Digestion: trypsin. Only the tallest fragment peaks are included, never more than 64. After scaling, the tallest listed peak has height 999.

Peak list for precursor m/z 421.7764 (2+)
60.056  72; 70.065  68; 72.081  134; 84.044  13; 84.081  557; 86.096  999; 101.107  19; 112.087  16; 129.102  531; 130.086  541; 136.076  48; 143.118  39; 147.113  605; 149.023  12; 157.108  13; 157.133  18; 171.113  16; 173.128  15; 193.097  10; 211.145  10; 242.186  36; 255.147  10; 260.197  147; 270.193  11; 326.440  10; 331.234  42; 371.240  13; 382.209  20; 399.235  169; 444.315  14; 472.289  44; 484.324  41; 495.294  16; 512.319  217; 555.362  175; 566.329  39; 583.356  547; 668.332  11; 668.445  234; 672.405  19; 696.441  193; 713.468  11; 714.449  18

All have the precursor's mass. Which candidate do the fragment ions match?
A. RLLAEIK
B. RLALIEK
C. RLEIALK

C; RLEIALK.

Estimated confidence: high
What each peak is: 84.044 [imm. E-H2O]; 84.081 [imm. K-NH3]; 86.096 [imm. L/I]; 101.107 [imm. K]; 112.087 [imm. R-NH3]; 129.102 [y1-H2O]; 130.086 [y1-NH3]; 147.113 [y1]; 242.186 [y2-H2O]; 260.197 [y2]; 270.193 [b2]; 331.234 [y3]; 371.240 [a3]; 382.209 [b3-NH3]; 399.235 [b3]; 444.315 [y4]; 484.324 [a4]; 495.294 [b4-NH3]; 512.319 [b4]; 555.362 [a5]; 566.329 [b5-NH3]; 583.356 [b5]; 668.445 [a6]; 696.441 [b6]